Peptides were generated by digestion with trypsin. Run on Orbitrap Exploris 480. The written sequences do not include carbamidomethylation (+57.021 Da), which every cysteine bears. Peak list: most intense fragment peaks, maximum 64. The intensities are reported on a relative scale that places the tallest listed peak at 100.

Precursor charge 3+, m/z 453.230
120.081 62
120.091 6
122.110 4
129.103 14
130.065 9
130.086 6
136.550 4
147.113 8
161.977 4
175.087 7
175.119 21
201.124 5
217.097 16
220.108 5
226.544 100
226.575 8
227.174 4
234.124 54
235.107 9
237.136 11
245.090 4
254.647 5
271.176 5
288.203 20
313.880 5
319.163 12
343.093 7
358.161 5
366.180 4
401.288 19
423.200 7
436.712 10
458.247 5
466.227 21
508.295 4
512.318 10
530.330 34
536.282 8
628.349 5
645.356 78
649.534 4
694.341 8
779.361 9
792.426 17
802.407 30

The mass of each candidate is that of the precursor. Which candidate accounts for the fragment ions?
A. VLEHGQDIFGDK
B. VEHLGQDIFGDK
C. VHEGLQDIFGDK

C, peptide VHEGLQDIFGDK.

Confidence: secure, 99%
Assignments: 147.113 y1 | 319.163 y3 | 466.227 y4 | 694.341 y6 | 237.136 b2 | 366.180 b3 | 423.200 b4 | 536.282 b5 | 779.361 b7 | 129.103 y1-H2O | 130.086 y1-NH3 | 120.081 imm F
Probably mixed in: NFDEILR (2+), giving 175.119 y1 | 288.203 y2 | 401.288 y3 | 530.330 y4 | 645.356 y5 | 792.426 y6